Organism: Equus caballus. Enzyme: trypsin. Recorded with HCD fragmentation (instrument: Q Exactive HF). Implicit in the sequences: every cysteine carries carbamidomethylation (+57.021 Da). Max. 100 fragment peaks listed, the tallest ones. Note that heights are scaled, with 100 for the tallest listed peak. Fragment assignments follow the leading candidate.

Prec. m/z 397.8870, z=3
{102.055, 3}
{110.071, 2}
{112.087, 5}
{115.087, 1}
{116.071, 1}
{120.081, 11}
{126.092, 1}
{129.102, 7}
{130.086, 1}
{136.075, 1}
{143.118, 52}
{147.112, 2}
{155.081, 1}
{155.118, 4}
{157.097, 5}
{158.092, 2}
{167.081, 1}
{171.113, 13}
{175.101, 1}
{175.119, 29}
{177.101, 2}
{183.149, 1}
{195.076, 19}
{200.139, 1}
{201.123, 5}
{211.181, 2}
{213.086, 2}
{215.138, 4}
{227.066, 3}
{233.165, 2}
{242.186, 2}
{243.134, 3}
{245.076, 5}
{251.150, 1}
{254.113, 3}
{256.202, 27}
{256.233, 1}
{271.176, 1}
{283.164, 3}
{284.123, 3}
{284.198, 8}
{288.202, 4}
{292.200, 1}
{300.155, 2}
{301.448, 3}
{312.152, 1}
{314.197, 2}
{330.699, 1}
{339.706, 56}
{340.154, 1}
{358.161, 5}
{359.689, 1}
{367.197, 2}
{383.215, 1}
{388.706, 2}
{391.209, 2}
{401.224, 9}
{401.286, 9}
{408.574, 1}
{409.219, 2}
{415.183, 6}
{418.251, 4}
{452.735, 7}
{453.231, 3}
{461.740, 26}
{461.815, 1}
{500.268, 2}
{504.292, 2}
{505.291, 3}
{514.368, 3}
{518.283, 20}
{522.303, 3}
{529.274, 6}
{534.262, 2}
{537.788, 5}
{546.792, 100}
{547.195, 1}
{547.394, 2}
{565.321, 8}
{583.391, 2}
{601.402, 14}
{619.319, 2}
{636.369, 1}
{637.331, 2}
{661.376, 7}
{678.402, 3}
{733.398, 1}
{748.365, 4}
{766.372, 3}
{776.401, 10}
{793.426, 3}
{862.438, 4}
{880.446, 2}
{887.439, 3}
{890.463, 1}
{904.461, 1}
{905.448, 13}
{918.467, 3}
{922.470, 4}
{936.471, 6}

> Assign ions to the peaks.
y1 +R	175.119
y3 +SR	418.251
y4 +F	565.321
y4++	283.164
y5 +I	678.402
y5++	339.706
y6 +D	793.426
y7 +E	922.470
y7++	461.740
y8++ +I	518.283
y9++ +G	546.792
b2 +VG	157.097
y1-NH3	158.092
y3-NH3	401.224
y5-NH3	661.376
y5-H2O++	330.699
y6-NH3	776.401
y6-NH3++	388.706
y7-H2O	904.461
y7-NH3	905.448
y7-H2O++	452.735
y7-NH3++	453.231
y9-H2O++	537.788
b9-H2O++	500.268
a2	129.102
a3	242.186
internal GI-CO	143.118
internal GI	171.113
internal IE-CO	215.138
internal ED-H2O	227.066
internal IE	243.134
internal ED	245.076
internal GIE	300.155
internal IED	358.161
internal FSR	391.209
internal GIED	415.183
internal IFSR	504.292
immonium E	102.055
immonium R-NH3	112.087
immonium F	120.081

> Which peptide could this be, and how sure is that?
VGIEDIFSRR, very high, 99%

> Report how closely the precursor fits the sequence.
With a calculated m/z of 397.8875, the error comes to -1.3 ppm.

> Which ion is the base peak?
m/z 546.792 is y9++: the last 9 residues (GIEDIFSRR), charge 2+.

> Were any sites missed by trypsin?
Cleavage was missed after R9, for a total of 1.